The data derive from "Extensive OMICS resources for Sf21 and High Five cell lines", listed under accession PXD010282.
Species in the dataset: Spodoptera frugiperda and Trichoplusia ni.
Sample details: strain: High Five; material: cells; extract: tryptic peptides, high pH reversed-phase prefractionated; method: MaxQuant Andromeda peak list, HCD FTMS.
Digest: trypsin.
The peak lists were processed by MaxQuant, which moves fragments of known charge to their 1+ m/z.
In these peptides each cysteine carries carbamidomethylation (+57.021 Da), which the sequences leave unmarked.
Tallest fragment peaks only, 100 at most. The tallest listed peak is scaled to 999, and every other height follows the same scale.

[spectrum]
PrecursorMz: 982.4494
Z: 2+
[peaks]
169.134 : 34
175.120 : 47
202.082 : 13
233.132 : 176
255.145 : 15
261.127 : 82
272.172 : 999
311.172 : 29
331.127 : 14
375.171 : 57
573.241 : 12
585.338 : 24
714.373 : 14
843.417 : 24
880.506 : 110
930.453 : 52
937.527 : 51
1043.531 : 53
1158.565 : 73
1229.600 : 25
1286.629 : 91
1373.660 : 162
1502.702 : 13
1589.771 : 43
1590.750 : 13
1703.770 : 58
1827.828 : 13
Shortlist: unknown
Observed mass: 1962.884 Da